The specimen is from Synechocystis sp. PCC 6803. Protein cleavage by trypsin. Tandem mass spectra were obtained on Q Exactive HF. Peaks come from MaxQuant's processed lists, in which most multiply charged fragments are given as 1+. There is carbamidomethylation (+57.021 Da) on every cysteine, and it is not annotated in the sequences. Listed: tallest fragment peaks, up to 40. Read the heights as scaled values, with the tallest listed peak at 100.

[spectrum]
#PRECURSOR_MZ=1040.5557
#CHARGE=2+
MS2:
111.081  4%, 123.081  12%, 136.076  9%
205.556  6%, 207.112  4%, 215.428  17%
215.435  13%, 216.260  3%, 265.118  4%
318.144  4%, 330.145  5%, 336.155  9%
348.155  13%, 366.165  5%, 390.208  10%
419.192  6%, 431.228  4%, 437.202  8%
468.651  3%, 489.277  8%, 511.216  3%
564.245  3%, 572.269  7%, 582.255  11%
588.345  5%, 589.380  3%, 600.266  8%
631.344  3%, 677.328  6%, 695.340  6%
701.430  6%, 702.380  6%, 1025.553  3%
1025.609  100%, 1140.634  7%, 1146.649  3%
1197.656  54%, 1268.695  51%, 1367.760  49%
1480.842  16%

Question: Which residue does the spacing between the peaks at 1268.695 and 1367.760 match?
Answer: A residue mass of 99.068, that of valine (V), matches the observed gap of 99.065.

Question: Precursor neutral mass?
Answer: That works out to 2079.097 Da: (m/z − 1.00728) × 2.

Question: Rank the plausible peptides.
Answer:
1. YTTYAIVAGDPNIIVVNTR, almost certain

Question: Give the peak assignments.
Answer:
- y9, 1025.609
- y11, 1197.656
- y12, 1268.695
- y13, 1367.760
- y14, 1480.842
- b3-H2O, 348.155
- b5-H2O, 582.255
- y3, 390.208
- imm(Y), 136.076
- internal-TYA, 336.155
- b5, 600.266
- internal-TTYA, 437.202
- y4, 489.277
- a5, 572.269
- y10, 1140.634
- y6, 701.430
- b6-H2O, 695.340
- b3, 366.165
- y5, 588.345
- internal-TYA-H2O, 318.144
- b2, 265.118
- b4-H2O, 511.216